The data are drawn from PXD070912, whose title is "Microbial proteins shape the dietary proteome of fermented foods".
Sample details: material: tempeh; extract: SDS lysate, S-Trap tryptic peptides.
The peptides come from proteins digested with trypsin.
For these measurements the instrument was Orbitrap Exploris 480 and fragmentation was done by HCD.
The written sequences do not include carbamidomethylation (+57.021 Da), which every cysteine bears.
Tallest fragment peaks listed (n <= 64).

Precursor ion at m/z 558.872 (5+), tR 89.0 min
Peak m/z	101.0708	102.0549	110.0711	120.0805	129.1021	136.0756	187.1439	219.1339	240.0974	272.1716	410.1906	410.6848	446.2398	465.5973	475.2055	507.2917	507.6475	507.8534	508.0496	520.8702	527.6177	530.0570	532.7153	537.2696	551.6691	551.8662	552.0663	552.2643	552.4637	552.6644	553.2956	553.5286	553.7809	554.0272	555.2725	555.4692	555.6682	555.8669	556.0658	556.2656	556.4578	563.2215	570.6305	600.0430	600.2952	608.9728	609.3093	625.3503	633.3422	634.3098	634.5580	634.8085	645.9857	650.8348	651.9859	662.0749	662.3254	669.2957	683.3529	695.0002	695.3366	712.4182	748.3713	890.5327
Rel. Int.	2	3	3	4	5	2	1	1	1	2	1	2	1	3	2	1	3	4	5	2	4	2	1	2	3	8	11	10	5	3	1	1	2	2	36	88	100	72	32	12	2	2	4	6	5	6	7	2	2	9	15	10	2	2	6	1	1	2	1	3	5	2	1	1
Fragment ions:
ion	m/z
y2+ +PR	272.1716
y8++	507.2917
y11+++ +QPR	465.5973
y13+++ +GE	527.6177
y14+++ +E	570.6305
y15+++ +D	608.9728
y16+++ +E	651.9859
y17+++ +E	695.0002
y21^5	507.6475
y10-NH3++	625.3503
b2-NH3+	240.0974
b5-NH3+	563.2215
b7-H2O++	410.1906
b7-NH3++	410.6848
b8-NH3++	475.2055
b9-NH3++	532.7153
a1+	101.0708
precursor-H2O^5	555.2725
precursor-NH3^5	555.4692
immonium E	102.0549
immonium H	110.0711
immonium F	120.0805
precursor-NH3^5 isotope	555.6682
precursor-NH3^5 2nd isotope	555.8669
precursor-NH3^5 3rd isotope	556.0658
y15+++ isotope	609.3093
y17+++ isotope	695.3366
Matches:
  QQHGEKEEDEGEQPRPFPFPRPR 0.90
PTMs: none
Molecular formula: C121H180N38O39
Intensity explained: 73%
Residues whose order the peaks leave open: H3-K6, G11-E12, Q13-R15, P16-R21, P22-R23